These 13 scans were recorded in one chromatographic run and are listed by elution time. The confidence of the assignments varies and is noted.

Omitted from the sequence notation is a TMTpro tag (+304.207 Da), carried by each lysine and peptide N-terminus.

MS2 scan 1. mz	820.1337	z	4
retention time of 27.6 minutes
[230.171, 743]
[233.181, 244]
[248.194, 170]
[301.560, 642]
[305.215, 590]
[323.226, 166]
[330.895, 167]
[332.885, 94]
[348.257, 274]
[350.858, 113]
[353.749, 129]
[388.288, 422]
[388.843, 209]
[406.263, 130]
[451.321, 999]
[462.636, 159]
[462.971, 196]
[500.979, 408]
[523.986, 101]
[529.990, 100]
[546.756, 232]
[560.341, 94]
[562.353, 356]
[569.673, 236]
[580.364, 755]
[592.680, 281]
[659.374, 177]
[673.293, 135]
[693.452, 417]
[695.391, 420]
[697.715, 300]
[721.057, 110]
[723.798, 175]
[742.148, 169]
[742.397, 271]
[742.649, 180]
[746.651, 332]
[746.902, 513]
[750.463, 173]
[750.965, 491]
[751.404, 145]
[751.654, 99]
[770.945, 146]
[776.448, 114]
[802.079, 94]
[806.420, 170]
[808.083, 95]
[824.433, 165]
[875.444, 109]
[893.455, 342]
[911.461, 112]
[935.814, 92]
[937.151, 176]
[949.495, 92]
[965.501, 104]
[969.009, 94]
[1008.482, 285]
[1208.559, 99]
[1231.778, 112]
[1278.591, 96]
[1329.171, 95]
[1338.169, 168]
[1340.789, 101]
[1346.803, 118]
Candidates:
  TKKDDS(ph)HS(ph)AEDS(ph)EDEK | 95%
Peak annotations:
305.215: tag ion
406.263: b1
451.321: y1
462.636: b4^3
462.971: b4^3 13C
500.979: b5^3
562.353: y2-H2O
580.364: y2
693.452: b4^2
695.391: y3
750.965: b5^2
806.420: y4-H2O
824.433: y4
893.455: y5-H3PO4
1008.482: y6-H3PO4
1208.559: y8-H3PO4

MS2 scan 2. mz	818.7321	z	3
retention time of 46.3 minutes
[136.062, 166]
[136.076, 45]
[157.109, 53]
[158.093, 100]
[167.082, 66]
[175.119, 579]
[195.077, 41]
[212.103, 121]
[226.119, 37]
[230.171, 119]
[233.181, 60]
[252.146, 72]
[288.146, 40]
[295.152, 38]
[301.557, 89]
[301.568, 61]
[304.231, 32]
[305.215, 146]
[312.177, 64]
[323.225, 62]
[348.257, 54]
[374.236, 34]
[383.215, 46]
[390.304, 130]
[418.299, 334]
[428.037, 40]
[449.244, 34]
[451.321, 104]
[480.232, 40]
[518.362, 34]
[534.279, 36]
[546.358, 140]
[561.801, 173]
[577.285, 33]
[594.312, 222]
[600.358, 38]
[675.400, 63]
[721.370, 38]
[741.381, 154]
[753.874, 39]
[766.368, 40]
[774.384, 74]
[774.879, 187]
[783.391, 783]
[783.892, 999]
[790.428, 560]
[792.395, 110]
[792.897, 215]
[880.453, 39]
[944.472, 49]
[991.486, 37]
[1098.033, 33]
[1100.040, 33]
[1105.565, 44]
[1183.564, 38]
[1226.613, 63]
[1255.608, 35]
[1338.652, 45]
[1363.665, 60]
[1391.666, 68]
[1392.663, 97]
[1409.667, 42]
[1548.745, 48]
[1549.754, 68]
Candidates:
  LQEDPNYS(ph)PQRFPNAHR as its M+1 isotope | 99%
Peak annotations:
136.076: imm Y
157.109: y1-H2O
158.093: y1-NH3
175.119: y1
212.103: PN internal
226.119: PQ internal
295.152: y2-NH3
305.215: tag ion
312.177: y2
383.215: y3
390.304: a1
418.299: b1
449.244: y7^2
480.232: y4-NH3
518.362: a2
546.358: b2
561.801: y9^2
577.285: y5-NH3
594.312: y5
675.400: b3
741.381: y6
783.391: y13-H3PO4^2
783.892: y13-H3PO4^2 13C
790.428: b4
880.453: y7-NH3
1105.565: y9-NH3

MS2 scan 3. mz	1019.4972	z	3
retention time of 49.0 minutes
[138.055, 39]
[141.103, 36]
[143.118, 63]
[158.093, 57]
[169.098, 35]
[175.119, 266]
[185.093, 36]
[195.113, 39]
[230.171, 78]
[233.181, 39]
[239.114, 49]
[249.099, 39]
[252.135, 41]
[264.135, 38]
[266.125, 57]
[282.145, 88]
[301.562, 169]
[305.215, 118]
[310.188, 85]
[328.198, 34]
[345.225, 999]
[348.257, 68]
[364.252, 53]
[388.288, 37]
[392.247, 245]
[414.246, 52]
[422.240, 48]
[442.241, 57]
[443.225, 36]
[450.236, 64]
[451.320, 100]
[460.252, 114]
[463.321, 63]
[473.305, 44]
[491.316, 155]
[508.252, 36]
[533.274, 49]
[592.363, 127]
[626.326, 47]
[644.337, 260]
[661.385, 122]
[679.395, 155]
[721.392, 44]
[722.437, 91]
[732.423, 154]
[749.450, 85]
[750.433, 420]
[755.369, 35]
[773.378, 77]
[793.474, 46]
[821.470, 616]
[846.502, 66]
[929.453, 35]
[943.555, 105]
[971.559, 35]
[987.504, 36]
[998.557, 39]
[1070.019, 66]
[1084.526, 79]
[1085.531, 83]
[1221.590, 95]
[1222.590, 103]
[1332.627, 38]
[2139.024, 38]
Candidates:
  SVTSAAPPS(ph)PATTHQHSLEEPSN(deam)GIR | 90%
Peak annotations:
141.103: AP-CO internal
158.093: y1-NH3
169.098: AP internal
175.119: y1
185.093: PS internal
195.113: PP internal
239.114: TH internal
266.125: HQ internal
305.215: tag ion
328.198: y3-NH3
345.225: y3
364.252: a1
392.247: b1
442.241: y4-H2O
443.225: y4-NH3
460.252: y4
463.321: a2
473.305: b2-H2O
491.316: b2
508.252: y9^2
592.363: b3
626.326: y6-H2O
644.337: y6
661.385: b4-H2O
679.395: b4
722.437: a5
732.423: b5-H2O
750.433: b5
755.369: y7-H2O
773.378: y7
793.474: a6
821.470: b6
1084.526: y10-H2O
1085.531: y10-H2O 13C
1221.590: y11-H2O
1222.590: y11-H2O 13C

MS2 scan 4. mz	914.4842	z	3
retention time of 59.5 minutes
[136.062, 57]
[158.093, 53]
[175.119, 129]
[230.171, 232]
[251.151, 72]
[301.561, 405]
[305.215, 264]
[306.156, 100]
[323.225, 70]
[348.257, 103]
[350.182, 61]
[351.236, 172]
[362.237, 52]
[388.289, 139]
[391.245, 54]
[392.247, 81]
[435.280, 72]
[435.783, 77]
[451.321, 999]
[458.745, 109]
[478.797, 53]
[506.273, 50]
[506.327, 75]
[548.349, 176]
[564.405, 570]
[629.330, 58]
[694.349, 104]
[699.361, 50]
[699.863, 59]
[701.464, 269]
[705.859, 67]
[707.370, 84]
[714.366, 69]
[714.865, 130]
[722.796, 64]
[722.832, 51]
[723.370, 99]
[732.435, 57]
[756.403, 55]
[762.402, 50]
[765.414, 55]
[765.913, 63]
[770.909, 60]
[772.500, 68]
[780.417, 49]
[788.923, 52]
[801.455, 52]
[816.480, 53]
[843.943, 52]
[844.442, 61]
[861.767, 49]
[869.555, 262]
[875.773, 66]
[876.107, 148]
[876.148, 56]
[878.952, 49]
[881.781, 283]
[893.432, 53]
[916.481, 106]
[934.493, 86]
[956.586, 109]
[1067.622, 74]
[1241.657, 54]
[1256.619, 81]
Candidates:
  SRPSS(ph)DLNNSTLQSPAHLK as its M+1 isotope | 90%
  SRPS(ph)SDLNNSTLQSPAHLK as its M+1 isotope | 5%
Peak annotations for the first candidate:
251.151: HL internal
305.215: tag ion
306.156: PAH internal
351.236: y3^2
392.247: b1
435.280: y5^2
435.783: y5^2 13C
451.321: y1
458.745: b6-H3PO4^2
478.797: y6^2
548.349: b2
564.405: y2
629.330: b9-H3PO4^2
701.464: y3
723.370: b11-H3PO4^2
732.435: b4
772.500: y4
801.455: b5-H3PO4
843.943: b13-H3PO4^2
844.442: b13-H3PO4^2 13C
869.555: y5
916.481: b6-H3PO4
956.586: y6
1067.622: y7-NH3

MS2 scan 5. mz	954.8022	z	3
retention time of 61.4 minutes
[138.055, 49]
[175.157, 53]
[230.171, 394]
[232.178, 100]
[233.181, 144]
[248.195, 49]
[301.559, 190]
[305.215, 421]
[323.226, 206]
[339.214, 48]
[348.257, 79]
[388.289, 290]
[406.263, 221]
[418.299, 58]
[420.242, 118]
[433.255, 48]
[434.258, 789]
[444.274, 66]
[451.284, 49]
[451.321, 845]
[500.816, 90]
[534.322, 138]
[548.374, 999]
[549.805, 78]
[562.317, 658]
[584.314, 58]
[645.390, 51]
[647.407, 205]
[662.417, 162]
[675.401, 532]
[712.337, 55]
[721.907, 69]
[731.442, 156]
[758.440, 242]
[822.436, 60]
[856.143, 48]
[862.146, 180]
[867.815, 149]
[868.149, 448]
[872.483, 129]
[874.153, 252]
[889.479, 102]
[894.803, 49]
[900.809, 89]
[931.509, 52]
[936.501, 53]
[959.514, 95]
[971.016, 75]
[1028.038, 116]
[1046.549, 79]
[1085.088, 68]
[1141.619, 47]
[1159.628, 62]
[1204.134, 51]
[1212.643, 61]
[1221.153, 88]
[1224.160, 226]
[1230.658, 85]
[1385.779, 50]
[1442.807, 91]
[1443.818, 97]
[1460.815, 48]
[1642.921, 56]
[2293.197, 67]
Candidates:
  EQLM(ox)NSSLGSGTAS(ph)LRS(ph)NPK as its M+1 isotope | 40%
  EQLM(ox)NS(ph)SLGSGTASLRS(ph)NPK as its M+1 isotope | 30%
  EQLM(ox)NSS(ph)LGSGTASLRS(ph)NPK as its M+1 isotope | 15%
Peak annotations for the first candidate:
305.215: tag ion
406.263: a1
434.258: b1
444.274: y5-H3PO4^2
451.321: y1
500.816: y6-H3PO4^2
534.322: a2
548.374: y2
549.805: y6^2
562.317: b2
584.314: y7-H3PO4^2
645.390: y3-NH3
647.407: a3
662.417: y3
675.401: b3
731.442: y4-H3PO4
758.440: b4-CH4SO
822.436: b4
872.483: b5-CH4SO
959.514: b6-CH4SO
1046.549: b7-CH4SO
1159.628: b8-CH4SO

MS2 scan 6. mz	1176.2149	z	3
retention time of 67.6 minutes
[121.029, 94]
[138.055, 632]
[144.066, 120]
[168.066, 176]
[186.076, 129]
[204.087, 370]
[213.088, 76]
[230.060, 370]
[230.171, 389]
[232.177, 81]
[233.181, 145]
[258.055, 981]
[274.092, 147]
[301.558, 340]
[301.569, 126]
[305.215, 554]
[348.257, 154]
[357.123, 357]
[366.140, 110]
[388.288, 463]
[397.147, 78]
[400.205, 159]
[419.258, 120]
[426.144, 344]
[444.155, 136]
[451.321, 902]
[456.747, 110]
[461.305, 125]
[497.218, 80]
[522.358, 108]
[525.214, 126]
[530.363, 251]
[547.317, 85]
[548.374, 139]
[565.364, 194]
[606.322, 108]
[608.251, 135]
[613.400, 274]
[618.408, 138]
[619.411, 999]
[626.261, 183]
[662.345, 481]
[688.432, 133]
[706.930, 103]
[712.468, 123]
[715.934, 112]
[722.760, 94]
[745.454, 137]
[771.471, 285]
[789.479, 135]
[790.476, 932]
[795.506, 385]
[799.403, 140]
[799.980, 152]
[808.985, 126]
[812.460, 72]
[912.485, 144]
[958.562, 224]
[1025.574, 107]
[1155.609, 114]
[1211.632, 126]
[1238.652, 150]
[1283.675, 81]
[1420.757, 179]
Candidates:
  NGADHLLADAY(ph)SGHDGSPEM(ox)Q(deam)PAPQNK as its M+1 isotope | 30%
  NGADHLLADAY(ph)SGHDGSPEM(ox)QPAPQNK as its M+2 isotope | 25%
  NGADHLLADAYSGHDGS(ph)PEM(ox)QPAPQNK as its M+2 isotope | 20%
  NGADHLLADAYS(ph)GHDGSPEM(ox)QPAPQNK as its M+2 isotope | 10%
Peak annotations for the first candidate:
305.215: tag ion
397.147: SGHD internal
400.205: b5^2
419.258: b1
451.321: y1
456.747: b6^2
547.317: b3
565.364: y2
606.322: b9^2
662.345: b4
790.476: y4
799.403: b5
912.485: b6
958.562: y6
1025.574: b7
1211.632: b9

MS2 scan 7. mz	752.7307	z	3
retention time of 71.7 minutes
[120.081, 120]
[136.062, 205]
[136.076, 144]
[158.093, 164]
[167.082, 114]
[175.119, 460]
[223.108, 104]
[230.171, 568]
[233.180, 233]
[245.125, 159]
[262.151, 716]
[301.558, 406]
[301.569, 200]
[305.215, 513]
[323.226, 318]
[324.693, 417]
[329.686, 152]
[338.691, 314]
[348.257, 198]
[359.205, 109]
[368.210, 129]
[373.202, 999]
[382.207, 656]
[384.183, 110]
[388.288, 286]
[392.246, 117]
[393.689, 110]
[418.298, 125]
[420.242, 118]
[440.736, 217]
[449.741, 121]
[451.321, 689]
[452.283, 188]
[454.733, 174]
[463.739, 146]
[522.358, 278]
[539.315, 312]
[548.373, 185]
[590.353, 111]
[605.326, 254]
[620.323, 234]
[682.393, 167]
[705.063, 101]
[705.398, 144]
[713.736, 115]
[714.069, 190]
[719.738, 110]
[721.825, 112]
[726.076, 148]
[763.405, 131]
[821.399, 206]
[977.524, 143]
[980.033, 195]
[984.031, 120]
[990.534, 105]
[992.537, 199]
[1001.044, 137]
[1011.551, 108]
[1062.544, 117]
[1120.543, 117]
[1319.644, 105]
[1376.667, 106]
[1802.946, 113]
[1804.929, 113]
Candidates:
  KTSTS(ph)GAISELTESR as its M+1 isotope | 40%
  KTS(ph)TSGAISELTESR as its M+1 isotope | 20%
  KTST(ph)SGAISELTESR as its M+1 isotope | 15%
Peak annotations for the first candidate:
158.093: y1-NH3
175.119: y1
245.125: y2-NH3
262.151: y2
305.215: tag ion
605.326: y5
719.738: precursor-H3PO4^3
821.399: y7
1062.544: y10
1319.644: y13-H3PO4

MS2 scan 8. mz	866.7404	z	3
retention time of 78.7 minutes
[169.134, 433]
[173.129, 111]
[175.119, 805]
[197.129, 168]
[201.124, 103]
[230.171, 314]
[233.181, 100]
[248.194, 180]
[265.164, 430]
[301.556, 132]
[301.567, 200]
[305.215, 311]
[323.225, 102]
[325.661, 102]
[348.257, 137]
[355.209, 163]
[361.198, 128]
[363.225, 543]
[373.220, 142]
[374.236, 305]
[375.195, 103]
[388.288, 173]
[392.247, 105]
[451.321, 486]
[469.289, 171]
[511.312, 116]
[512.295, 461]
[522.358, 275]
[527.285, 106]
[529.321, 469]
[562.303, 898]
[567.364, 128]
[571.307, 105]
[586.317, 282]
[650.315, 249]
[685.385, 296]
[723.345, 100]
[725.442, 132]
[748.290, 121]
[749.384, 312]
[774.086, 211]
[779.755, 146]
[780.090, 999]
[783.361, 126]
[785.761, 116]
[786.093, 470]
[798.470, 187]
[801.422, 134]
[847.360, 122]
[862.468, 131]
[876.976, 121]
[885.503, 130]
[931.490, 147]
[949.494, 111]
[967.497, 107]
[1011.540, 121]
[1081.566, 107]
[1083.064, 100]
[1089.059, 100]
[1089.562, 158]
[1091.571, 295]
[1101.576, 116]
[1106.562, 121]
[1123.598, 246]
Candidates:
  S(ph)M(ox)EVLSITDAGSGGS(ph)PVPTRR as its M+1 isotope | 80%
  S(ph)M(ox)EVLSITDAGS(ph)GGSPVPTRR as its M+1 isotope | 5%
Peak annotations for the first candidate:
175.119: y1
265.164: y4^2
305.215: tag ion
355.209: PTR internal
363.225: y6^2
511.312: y4-H2O
512.295: y4-NH3
529.321: y4
562.303: y12-H3PO4^2
650.315: b3-H3PO4
725.442: y6
748.290: b3
749.384: b4-H3PO4
783.361: b4-CH4SO
847.360: b4
862.468: b5-H3PO4
949.494: b6-H3PO4
1123.598: y12-H3PO4

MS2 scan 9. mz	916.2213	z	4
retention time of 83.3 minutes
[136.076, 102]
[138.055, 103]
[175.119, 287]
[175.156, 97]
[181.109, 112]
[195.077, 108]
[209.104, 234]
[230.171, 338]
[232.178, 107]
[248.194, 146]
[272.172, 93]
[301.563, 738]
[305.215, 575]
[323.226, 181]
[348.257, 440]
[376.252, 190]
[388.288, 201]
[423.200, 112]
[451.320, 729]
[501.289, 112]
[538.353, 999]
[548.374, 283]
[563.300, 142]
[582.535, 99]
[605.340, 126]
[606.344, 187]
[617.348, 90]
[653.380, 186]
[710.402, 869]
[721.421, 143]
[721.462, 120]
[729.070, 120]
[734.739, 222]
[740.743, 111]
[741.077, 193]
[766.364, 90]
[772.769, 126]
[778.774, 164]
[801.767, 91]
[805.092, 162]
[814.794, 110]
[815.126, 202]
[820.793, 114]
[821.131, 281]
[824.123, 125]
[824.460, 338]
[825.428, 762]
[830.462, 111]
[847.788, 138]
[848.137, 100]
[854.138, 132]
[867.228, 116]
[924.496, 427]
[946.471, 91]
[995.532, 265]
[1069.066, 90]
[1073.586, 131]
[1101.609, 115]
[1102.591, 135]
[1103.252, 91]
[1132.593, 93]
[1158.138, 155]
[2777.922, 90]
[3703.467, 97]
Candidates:
  AEGTLRS(ph)AKS(ph)EESLTSLHAVDGDSK as its M+1 isotope | 25%
  AEGT(ph)LRSAKS(ph)EESLTSLHAVDGDSK as its M+1 isotope | 15%
  AEGTLRS(ph)AKSEES(ph)LTSLHAVDGDSK as its M+1 isotope | 15%
  AEGTLRS(ph)AKSEESLTS(ph)LHAVDGDSK as its M+1 isotope | 10%
Peak annotations for the first candidate:
305.215: tag ion
348.257: a1
376.252: b1
423.200: HAVD internal
451.320: y1
501.289: b7-H3PO4^2
538.353: y2
653.380: y3
710.402: y4
825.428: y5
924.496: y6
995.532: y7
1132.593: y8

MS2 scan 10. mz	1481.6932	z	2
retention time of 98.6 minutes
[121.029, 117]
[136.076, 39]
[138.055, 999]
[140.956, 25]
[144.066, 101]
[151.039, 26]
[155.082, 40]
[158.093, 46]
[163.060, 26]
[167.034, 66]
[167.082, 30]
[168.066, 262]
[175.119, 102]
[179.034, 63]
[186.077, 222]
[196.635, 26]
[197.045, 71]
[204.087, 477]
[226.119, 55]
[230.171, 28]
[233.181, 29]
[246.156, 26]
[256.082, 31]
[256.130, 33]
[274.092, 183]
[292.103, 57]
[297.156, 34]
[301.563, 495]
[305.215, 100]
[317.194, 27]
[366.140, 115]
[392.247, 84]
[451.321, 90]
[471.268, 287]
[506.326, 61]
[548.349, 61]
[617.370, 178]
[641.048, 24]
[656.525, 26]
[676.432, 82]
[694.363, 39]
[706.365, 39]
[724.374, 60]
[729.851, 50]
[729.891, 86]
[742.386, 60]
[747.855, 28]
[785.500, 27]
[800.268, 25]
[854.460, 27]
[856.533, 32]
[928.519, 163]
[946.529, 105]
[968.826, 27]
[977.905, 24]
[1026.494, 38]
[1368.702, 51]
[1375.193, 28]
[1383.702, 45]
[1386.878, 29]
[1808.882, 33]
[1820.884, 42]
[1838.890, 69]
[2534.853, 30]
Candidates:
  SRS(ph)PVDSPVPASMFAPEPSS(ph)PGAAR as its M+1 isotope | 45%
  SRS(ph)PVDSPVPAS(ph)MFAPEPSSPGAAR as its M+1 isotope | 20%
  SRS(ph)PVDS(ph)PVPASMFAPEPSSPGAAR as its M+1 isotope | 15%
  SRS(ph)PVDSPVPASMFAPEPS(ph)SPGAAR as its M+1 isotope | 5%
Peak annotations for the first candidate:
158.093: y1-NH3
175.119: y1
246.156: y2
305.215: tag ion
317.194: y3
392.247: b1
471.268: y5
548.349: b2
617.370: b3-H3PO4
724.374: y8-H3PO4
928.519: b6-H3PO4
1026.494: b6

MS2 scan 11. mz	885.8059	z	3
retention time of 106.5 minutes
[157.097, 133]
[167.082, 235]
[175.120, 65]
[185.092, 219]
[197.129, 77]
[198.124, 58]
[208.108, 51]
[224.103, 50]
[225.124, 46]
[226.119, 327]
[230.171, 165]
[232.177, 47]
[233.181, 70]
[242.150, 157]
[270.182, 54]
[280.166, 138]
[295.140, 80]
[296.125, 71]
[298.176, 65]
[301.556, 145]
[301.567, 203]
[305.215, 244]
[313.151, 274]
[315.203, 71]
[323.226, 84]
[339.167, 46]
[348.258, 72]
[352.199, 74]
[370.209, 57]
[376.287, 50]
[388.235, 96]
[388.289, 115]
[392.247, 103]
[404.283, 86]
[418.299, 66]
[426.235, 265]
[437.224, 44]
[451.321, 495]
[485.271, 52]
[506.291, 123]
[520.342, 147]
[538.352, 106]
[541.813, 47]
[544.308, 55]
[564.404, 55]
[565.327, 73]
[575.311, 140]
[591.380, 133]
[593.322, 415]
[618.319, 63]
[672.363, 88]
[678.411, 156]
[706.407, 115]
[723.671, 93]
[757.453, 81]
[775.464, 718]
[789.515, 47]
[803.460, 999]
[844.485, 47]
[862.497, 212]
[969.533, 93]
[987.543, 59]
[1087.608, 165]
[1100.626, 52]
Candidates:
  SNSPLPSIQLQPQSPSAS(ph)K as its M+1 isotope | 95%
Peak annotations:
157.097: SP-CO internal
167.082: SP-H2O internal
185.092: SP internal
198.124: QP-CO internal
226.119: QP internal
242.150: IQ internal
280.166: SPL-H2O internal
295.140: PQS-H2O internal
298.176: SPL internal
305.215: tag ion
313.151: PQS internal
370.209: QLQ internal
388.235: y5-H3PO4^2
392.247: b1
426.235: PSIQ internal
437.224: y5^2
451.321: y1
506.291: b2
520.342: y2-H3PO4
544.308: y8-H3PO4^2
565.327: a3
575.311: b3-H2O
591.380: y3-H3PO4
593.322: b3
618.319: y2
672.363: b4-H2O
678.411: y4-H3PO4
775.464: y5-H3PO4
803.460: b5
862.497: y6-H3PO4
969.533: b7-H2O
987.543: b7
1087.608: y8-H3PO4
1100.626: b8

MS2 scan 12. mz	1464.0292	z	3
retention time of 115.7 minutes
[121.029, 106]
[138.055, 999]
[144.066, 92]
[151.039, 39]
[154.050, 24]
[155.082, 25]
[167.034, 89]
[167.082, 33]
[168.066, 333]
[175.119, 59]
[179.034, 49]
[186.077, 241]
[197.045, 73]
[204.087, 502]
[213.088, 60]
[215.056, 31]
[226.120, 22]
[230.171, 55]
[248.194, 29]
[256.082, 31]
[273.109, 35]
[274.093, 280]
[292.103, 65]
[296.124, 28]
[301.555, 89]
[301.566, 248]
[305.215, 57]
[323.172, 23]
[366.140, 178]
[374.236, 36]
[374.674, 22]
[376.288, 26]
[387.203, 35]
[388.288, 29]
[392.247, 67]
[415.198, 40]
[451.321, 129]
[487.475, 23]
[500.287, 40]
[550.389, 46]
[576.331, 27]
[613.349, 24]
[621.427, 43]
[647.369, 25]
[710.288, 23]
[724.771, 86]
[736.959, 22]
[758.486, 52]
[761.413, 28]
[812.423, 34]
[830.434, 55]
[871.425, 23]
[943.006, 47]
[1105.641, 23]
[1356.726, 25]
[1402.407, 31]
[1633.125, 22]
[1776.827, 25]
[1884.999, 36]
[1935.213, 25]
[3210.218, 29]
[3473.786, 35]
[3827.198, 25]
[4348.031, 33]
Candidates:
  SPSANS(ph)PQSSAVS(ph)PTPDITSEPPGYIYSSNFHAVK as its M+2 isotope | 30%
  SPSANS(ph)PQSSAVSPT(ph)PDITSEPPGYIYSSNFHAVK as its M+2 isotope | 15%
  SPSANS(ph)PQSSAVSPTPDITS(ph)EPPGYIYSSNFHAVK as its M+2 isotope | 10%
  SPSANS(ph)PQS(ph)SAVSPTPDITSEPPGYIYSSNFHAVK as its M+2 isotope | 5%
Peak annotations for the first candidate:
305.215: tag ion
392.247: b1
451.321: y1
550.389: y2
576.331: b3
621.427: y3
647.369: b4
758.486: y4
761.413: b5
830.434: b6-H3PO4
1356.726: y9

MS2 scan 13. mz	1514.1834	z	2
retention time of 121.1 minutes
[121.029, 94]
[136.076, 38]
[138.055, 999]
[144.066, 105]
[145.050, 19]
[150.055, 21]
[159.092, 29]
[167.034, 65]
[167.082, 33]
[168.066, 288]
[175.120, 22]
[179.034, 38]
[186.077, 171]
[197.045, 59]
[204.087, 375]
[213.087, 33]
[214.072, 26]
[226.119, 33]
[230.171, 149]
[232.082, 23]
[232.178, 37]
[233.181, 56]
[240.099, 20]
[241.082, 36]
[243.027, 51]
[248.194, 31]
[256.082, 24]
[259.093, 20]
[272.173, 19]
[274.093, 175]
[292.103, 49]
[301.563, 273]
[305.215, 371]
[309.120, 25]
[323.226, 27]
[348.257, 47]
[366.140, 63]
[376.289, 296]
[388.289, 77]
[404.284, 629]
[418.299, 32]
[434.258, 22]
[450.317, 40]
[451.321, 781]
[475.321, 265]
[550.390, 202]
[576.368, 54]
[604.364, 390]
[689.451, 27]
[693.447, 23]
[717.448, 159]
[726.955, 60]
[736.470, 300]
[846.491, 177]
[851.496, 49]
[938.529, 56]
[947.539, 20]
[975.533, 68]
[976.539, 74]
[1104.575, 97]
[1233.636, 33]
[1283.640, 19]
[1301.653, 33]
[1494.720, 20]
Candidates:
  VAELEEEQS(ph)QGSSS(ph)YSDWVK as its M+1 isotope | 30%
  VAELEEEQS(ph)QGSS(ph)SYSDWVK as its M+1 isotope | 20%
  VAELEEEQS(ph)QGS(ph)SSYSDWVK as its M+1 isotope | 15%
  VAELEEEQSQGS(ph)SS(ph)YSDWVK as its M+1 isotope | 5%
Peak annotations for the first candidate:
136.076: imm Y
159.092: imm W
241.082: EE-H2O internal
259.093: EE internal
305.215: tag ion
376.289: a1
404.284: b1
451.321: y1
475.321: b2
550.390: y2
576.368: a3
604.364: b3
689.451: a4
717.448: b4
736.470: y3
846.491: b5
851.496: y4
938.529: y5
947.539: a6
975.533: b6
976.539: b6 13C
1104.575: b7
1301.653: b9-H3PO4

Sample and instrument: The sample was prepared from Mus musculus. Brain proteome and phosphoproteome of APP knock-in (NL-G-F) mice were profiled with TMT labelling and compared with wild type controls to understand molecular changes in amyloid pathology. Sample details: material: brain. Peptides were produced with trypsin as the protease. Which instrument and fragmentation? Q Exactive HF and HCD.